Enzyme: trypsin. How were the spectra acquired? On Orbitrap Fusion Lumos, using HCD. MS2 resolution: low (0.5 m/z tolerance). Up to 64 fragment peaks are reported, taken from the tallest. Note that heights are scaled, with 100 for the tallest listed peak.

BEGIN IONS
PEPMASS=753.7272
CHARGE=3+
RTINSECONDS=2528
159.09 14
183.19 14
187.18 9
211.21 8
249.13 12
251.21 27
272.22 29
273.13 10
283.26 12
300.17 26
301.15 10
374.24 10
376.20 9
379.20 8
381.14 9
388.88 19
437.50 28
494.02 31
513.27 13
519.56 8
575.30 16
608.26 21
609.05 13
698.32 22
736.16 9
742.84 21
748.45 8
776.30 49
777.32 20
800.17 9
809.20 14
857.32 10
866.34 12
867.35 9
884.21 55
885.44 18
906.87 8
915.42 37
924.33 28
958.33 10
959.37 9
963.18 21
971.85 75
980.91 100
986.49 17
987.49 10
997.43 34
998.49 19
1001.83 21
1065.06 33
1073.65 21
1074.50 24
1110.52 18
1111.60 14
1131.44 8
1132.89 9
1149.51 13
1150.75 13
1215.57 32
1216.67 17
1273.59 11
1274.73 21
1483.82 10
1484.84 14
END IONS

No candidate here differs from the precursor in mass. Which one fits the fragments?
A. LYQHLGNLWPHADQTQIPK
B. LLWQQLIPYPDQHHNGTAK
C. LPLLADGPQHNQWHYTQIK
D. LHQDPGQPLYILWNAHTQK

D = LHQDPGQPLYILWNAHTQK. A count of matched b and y ions gives 2 for A, 4 for B, 6 for C and 19 for D.

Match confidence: 99%
Peak labels: 159.09 immonium W; 251.21 b2; 376.20 y3; 379.20 b3; 388.88 b7++; 437.50 b8++; 494.02 b9++ or b4; 513.27 y4; 575.30 b10++; 698.32 y6; 742.84 y12++; 776.30 b7; 777.32 b7 iso1; 866.34 y7-H2O; 867.35 y7-H2O iso1; 884.21 y7; 986.49 b9; 987.49 b9 iso1; 997.43 y8; 998.49 y8 iso1; 1073.65 y18++; 1110.52 y9; 1111.60 y9 iso1; 1131.44 b10-H2O; 1149.51 b10; 1273.59 y10; 1483.82 y12